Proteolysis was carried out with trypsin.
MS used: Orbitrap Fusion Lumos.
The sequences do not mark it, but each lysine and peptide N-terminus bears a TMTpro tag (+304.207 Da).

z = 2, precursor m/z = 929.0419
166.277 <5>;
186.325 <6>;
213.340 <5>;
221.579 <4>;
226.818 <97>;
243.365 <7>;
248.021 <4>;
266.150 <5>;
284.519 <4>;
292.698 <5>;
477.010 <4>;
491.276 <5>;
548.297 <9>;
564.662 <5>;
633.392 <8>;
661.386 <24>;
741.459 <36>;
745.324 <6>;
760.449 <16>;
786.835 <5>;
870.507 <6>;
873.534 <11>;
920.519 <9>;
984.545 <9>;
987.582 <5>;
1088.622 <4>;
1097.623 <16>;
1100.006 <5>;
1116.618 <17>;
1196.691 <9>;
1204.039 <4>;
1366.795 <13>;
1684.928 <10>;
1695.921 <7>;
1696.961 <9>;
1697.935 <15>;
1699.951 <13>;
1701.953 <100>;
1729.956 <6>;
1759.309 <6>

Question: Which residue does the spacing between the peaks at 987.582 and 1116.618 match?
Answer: Measured gap 129.036 versus residue mass 129.043: a match to glutamate (E).

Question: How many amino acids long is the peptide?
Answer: It contains 15 residues.

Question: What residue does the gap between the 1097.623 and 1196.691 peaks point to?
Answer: The spacing comes out at 99.068. That corresponds to valine (V), residue mass 99.068.

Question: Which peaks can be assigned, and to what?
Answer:
- 491.276: b2
- 548.297: b3
- 661.386: b4
- 741.459: y7
- 760.449: b5
- 870.507: y8
- 873.534: b6
- 920.519: precursor-17^2
- 984.545: y9
- 987.582: b7
- 1088.622: a8
- 1097.623: y10
- 1116.618: b8
- 1196.691: y11
- 1366.795: y13

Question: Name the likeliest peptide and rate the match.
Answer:
- GQ[+0.9840]GIVLNEPSVVAIR, probability 0.98

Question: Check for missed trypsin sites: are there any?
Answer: Count: 0.

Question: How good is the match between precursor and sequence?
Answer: We calculate m/z 929.0419, so the error is 0.0 ppm.

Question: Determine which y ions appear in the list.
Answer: y7, y8, y9, y10, y11 and y13.